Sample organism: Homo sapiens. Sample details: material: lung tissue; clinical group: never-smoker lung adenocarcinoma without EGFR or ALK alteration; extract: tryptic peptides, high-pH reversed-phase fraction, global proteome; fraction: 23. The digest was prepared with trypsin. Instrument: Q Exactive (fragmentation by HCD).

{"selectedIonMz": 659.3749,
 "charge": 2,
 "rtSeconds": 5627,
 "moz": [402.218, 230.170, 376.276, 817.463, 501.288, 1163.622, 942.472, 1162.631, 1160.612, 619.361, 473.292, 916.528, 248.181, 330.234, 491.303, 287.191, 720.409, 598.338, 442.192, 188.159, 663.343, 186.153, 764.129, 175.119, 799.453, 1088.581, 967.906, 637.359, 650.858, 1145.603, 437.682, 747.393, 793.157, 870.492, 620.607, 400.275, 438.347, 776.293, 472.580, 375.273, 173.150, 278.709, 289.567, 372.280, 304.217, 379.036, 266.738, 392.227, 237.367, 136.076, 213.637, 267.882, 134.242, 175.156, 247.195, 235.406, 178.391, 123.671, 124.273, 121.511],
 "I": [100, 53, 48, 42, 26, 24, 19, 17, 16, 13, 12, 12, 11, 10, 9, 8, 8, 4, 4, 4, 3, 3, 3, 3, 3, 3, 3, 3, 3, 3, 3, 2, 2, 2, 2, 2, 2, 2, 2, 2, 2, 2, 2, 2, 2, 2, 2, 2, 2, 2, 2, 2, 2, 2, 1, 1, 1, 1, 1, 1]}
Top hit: (tmt)-GDVPTQDK(tmt)
Estimated confidence: 99%
Mods: a TMT 6/10/11-plex tag on the N-terminus and a TMT 6/10/11-plex tag on K8; Elemental formula: C51[13C]8H98N12[15N]2O19; Precursor error: +0.8 ppm; Share of listed intensity explained: 69%; Cleavages seen: 7 of 7; Source protein: Nesprin-1 (SYNE1, Q8NF91); Position in protein: 6341-6348; Protein's organism: Homo sapiens; Neutral mass: 1316.735 Da; Order not shown by the fragments: none
Fragment assignments:
- 230.170: whole tag
- 287.191: b1
- 376.276: y1
- 402.218: b2
- 442.192: int PTQD
- 473.292: a3
- 491.303: y2
- 501.288: b3
- 598.338: b4
- 619.361: y3
- 650.858: p-NH3++
- 720.409: y4
- 799.453: y5-H2O
- 817.463: y5
- 916.528: y6
- 942.472: b7